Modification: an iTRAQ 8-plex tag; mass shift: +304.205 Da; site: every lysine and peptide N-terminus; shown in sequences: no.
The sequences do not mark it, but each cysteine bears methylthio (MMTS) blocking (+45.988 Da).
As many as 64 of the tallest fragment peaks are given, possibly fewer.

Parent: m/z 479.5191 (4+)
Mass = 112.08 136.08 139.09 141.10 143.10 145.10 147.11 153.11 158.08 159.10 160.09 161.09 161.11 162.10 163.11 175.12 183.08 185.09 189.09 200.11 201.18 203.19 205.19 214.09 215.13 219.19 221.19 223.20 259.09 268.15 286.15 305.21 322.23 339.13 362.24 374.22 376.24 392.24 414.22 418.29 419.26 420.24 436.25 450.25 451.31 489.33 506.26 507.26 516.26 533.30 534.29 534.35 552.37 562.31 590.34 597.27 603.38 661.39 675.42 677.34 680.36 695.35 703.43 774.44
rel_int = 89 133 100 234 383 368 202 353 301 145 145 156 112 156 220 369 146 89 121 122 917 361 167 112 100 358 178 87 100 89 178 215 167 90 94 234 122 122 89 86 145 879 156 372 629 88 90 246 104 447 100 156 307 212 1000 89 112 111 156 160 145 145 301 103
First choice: DLGLAQDSATSTK, 90%
Molecular formula: C67[13C]14H139N21[15N]2O29 | Calculated monoisotopic mass: 1914.0519 Da | Bond coverage: 5 of 12 | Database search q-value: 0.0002 | Protein match: 3-hydroxyisobutyrate dehydrogenase, mitochondrial (HIBADH, P31937) | Residues: 285-297 | Protein's organism: Homo sapiens | Neutral mass: 1914.047 Da | Order not fixed by the main ion series: L2-G3, A5-S11
Identified fragments: 305.21 whole tag | 392.24 a1 | 420.24 b1 | 451.31 y1 | 534.35 y2-H2O | 552.37 y2 | 562.31 y8-H2O++ | 590.34 b3 | 703.43 b4

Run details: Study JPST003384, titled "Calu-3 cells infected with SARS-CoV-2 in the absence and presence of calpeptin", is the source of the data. Sampled organism(s): Homo sapiens. The sample: strain: Calu-3; material: cells. Protease: trypsin. Instrument used: TripleTOF 5600.